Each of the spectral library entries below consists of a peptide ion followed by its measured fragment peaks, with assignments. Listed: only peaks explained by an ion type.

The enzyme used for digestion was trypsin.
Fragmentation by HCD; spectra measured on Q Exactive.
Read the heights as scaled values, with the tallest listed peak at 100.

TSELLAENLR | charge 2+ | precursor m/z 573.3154
84.045 12 E-H2O immonium
86.097 100 L/I immonium
102.055 13 E immonium
171.076 11 b2-H2O
175.119 24 y1
298.213 11 int. LLA
300.120 11 b3-H2O
318.129 8 b3
531.290 7 y4
602.325 19 y5
715.410 19 y6
828.495 9 y7
Conf.: 99%

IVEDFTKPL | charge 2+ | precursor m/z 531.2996
74.061 4 T immonium
84.045 6 E-H2O immonium
84.082 6 K-NH3 immonium
86.097 100 L/I immonium
102.056 3 E immonium
120.081 18 F immonium
185.165 72 a2
201.124 7 int. VE-CO
213.160 26 b2
229.120 3 int. VE
229.155 21 y2
230.150 20 int. TK
245.076 5 int. ED
357.250 8 y3
364.150 4 int. DFT
374.134 4 int. EDF-H2O
392.146 7 int. EDF
458.298 3 y4
493.193 12 int. EDFT
605.372 3 y5
720.390 8 y6
849.435 15 y7
948.503 5 y8
Conf.: 99%

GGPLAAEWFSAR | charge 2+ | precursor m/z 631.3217
102.056 9 E immonium
120.081 25 F immonium
157.134 10 int. LA-CO
159.092 7 W immonium
175.119 25 y1
183.149 30 int. PL-CO
185.129 12 int. LA
211.144 17 int. PL
212.103 58 b3
282.182 8 int. PLA
297.192 31 a4
325.187 16 b4
333.188 13 y3
368.229 27 a5
396.224 23 b5
480.256 15 y4
574.300 16 y10++
666.336 35 y5
795.378 39 y6
866.415 100 y7
937.452 89 y8
1050.536 15 y9
Conf.: 99%

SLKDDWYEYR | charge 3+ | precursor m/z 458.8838
102.056 18 E immonium
136.076 100 Y immonium
158.093 14 y1-NH3
159.092 28 W immonium
173.129 54 a2
175.119 61 y1
201.123 45 b2
338.182 53 y2
449.213 10 y3-H2O
467.225 71 y3
545.238 18 int. KDDW
630.286 43 y4
745.353 13 b6
Conf.: 99%